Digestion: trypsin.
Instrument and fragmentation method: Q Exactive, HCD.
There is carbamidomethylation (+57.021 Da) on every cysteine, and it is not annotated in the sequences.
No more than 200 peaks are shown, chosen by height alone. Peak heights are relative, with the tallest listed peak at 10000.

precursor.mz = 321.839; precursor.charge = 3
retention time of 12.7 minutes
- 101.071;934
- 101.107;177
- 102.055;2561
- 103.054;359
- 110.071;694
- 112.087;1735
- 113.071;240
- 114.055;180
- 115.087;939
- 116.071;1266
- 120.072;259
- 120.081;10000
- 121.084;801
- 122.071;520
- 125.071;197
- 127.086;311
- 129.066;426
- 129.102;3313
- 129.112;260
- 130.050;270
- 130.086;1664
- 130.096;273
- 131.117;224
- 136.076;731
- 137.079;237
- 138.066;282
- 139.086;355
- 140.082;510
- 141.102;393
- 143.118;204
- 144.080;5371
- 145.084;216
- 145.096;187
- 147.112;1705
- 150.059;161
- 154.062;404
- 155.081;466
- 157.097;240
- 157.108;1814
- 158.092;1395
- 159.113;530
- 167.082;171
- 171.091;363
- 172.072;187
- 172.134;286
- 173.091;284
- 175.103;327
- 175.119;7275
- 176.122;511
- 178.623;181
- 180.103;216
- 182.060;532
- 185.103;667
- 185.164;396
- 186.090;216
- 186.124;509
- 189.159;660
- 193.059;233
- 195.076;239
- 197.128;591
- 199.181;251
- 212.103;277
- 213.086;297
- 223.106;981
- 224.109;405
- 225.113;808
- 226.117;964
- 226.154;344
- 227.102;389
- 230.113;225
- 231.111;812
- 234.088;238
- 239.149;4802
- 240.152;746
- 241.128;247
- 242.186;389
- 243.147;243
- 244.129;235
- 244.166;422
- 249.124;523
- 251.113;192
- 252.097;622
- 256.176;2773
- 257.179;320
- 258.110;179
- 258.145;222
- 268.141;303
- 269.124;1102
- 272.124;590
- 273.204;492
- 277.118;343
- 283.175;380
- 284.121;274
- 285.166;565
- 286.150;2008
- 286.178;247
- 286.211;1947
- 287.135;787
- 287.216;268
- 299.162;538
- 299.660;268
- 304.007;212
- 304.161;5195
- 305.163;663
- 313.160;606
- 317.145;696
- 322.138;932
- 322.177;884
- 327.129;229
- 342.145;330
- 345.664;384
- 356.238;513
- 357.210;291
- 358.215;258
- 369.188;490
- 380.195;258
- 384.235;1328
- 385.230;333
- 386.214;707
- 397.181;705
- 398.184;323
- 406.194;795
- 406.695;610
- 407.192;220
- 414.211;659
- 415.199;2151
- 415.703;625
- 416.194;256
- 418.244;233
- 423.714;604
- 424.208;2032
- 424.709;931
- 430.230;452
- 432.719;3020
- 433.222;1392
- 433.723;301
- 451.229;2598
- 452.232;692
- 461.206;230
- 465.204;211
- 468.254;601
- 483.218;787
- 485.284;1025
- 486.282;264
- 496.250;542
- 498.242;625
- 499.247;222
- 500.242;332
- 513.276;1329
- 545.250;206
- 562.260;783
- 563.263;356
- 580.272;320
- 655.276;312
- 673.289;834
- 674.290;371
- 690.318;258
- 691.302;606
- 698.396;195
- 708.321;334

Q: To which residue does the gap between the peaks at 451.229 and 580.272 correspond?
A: With a residue mass of 129.043, glutamate (E) matches the gap of 129.043.

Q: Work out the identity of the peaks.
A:
175.119  y1+
304.161  y2+
451.229  y3+
226.117  y3++
580.272  y4+
432.719  y6++
256.176  b2+
384.235  b3+
513.276  b4+
157.108  y1-H2O+
158.092  y1-NH3+
286.150  y2-H2O+
287.135  y2-NH3+
433.222  y3-H2O+
562.260  y4-H2O+
690.318  y5-H2O+
691.302  y5-NH3+
345.664  y5-H2O++
423.714  y6-H2O++
424.208  y6-NH3++
239.149  b2-NH3+
120.081  b2-NH3++
496.250  b4-NH3+
356.238  a3+
485.284  a4+
230.113  internal QE-CO
249.124  internal EF-CO
258.110  internal QE
277.118  internal EF
285.166  internal RQ
414.211  internal RQE
101.071  imm Q
102.055  imm E
112.087  imm R-NH3
129.112  imm R
176.122  y1+ 13C
240.152  b2-NH3+ 13C
257.179  b2+ 13C
305.163  y2+ 13C
424.709  y6-NH3++ 13C
452.232  y3+ 13C
563.263  y4-H2O+ 13C

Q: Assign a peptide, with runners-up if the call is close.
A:
1. VRQEFER [99%]

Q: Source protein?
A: Uncharacterized protein (DASC09_017870, A0AAV5QIN6, Saccharomycopsis crataegensis), residues 55 to 61.

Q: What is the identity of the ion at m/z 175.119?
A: m/z 175.119 is y1+: the last residue (R), charge 1+.

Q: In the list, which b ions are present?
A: b2, b3 and b4.